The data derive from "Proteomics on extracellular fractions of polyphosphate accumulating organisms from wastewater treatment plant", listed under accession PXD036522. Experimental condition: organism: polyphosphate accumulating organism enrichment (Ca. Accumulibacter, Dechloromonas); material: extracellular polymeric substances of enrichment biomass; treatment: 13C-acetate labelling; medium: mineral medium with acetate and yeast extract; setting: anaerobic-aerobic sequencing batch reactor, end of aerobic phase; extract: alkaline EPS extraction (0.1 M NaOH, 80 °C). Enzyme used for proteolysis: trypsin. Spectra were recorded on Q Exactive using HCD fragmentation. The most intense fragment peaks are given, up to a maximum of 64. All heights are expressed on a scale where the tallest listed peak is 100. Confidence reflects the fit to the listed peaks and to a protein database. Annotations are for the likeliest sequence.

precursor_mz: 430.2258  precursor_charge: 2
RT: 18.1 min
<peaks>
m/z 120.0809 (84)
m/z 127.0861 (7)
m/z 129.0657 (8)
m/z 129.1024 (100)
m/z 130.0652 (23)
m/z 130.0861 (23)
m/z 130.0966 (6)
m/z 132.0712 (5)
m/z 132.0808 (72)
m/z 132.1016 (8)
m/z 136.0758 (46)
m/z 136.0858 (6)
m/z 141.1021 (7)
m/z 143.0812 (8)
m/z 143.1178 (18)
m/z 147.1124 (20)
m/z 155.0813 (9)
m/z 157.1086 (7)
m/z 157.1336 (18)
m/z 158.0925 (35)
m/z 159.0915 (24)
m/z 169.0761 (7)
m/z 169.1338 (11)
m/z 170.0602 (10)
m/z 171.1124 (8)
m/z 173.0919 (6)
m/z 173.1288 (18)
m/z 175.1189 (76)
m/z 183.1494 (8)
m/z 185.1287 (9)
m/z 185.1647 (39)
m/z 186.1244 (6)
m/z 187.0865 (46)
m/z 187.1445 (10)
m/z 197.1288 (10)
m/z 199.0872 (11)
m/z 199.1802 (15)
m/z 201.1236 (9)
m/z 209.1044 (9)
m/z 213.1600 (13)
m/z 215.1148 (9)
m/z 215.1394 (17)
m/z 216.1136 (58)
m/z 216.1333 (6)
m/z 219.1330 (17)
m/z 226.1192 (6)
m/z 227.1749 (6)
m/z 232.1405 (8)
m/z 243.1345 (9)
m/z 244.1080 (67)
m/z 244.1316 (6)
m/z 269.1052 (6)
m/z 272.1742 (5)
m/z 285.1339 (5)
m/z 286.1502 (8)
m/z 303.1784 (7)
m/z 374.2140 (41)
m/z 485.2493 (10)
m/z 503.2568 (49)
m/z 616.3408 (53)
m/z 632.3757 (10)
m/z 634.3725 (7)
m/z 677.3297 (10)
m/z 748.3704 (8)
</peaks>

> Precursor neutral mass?
Computed: 858.437 Da. Method: (m/z − 1.00728) × 2.

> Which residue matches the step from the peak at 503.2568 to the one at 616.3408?
The residue matching the gap of 113.0840 is leucine or isoleucine (L/I), residue mass 113.0841.

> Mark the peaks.
175.1189 = y1 +R | 232.1405 = y2 +G | 303.1784 = y3 +A | 374.2140 = y4 +A | 503.2568 = y5 +E | 616.3408 = y6 +I | 244.1080 = b2 +GW | 157.1086 = y1-H2O | 158.0925 = y1-NH3 | 215.1148 = y2-NH3 | 286.1502 = y3-NH3 | 485.2493 = y5-H2O | 216.1136 = a2 | 159.0915 = immonium W

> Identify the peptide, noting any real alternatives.
GWIEAAGR
Posterior probability: 99%

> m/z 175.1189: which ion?
At m/z 175.1189 the ion is y1, which denotes the last residue (R), charge 1+.